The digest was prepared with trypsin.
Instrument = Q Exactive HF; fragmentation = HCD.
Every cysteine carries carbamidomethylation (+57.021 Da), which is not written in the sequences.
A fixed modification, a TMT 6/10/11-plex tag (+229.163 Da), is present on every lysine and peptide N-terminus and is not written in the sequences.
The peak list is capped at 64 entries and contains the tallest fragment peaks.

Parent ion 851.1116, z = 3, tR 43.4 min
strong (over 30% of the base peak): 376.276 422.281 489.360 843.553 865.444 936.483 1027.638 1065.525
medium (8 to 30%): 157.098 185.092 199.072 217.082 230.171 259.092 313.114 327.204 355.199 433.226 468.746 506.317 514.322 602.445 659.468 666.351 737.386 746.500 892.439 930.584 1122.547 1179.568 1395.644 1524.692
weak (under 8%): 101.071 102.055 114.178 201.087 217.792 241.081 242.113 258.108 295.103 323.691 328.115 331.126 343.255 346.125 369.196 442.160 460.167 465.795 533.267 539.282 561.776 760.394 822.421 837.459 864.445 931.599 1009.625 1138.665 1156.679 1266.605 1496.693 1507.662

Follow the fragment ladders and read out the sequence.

Precursor m/z 851.1116 at 3+ works out to 2550.313 Da neutral mass.

y ladder, read from the C-terminal end, beginning with water plus a proton (19.018):
y1 376.276: +357.258 = K(+229.16)
y2 489.360: +113.084 = L/I
y3 602.445: +113.085 = L/I
y4 659.468: +57.023 = G
y5 746.500: +87.032 = S
y6 843.553: +97.053 = P
y7 930.584: +87.031 = S
y8 1027.638: +97.054 = P
y9 1156.679: +129.041 = E
Beyond the last y ion, up to the whole peptide (MH+): 1394.64 = a gap, left open

b-ion series, N-terminus onward, starting at 1.007 (a proton):
b1 343.255: +342.248 = L/I with the terminal +229.16
b2 506.317: +163.062 = Y
b3 666.351: +160.034 = C(+57.02)
b4 737.386: +71.035 = A
b5 865.444: +128.058 = Q
b6 936.483: +71.039 = A
b7 1065.525: +129.042 = E
b8 1122.547: +57.022 = G
b9 1179.568: +57.021 = G
b10 1266.605: +87.037 = S
b11 1395.644: +129.039 = E
b12 1524.692: +129.048 = E

The match is the peptide LYCAQAEGGSEEPSPSGILK. Its calculated mass is 2550.304 Da. The ladders do not distinguish L from I.

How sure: 99%
Explained peaks: 101.071 -> imm. Q; 102.055 -> imm. E; 157.098 -> internal PS-CO; 185.092 -> internal PS; 199.072 -> internal SE-H2O; 201.087 -> internal AE; 217.082 -> internal SE; 230.171 -> whole tag; 241.081 -> internal EE-H2O; 242.113 -> internal PSG; 258.108 -> internal AEG; 259.092 -> internal EE; 328.115 -> internal SEE-H2O; 331.126 -> internal EGGS; 343.255 -> b1; 346.125 -> internal SEE; 355.199 -> internal PSGI; 376.276 -> y1; 422.281 -> y6 2+; 465.795 -> y7 2+; 489.360 -> y2; 506.317 -> b2; 514.322 -> y8 2+; 539.282 -> internal PSPSGI; 602.445 -> y3; 659.468 -> y4; 666.351 -> b3; 737.386 -> b4; 746.500 -> y5; 843.553 -> y6; 865.444 -> b5; 930.584 -> y7; 936.483 -> b6; 1009.625 -> y8-H2O; 1027.638 -> y8; 1065.525 -> b7; 1122.547 -> b8; 1138.665 -> y9-H2O; 1156.679 -> y9; 1179.568 -> b9; 1266.605 -> b10; 1395.644 -> b11; 1496.693 -> a12; 1507.662 -> b12-NH3; 1524.692 -> b12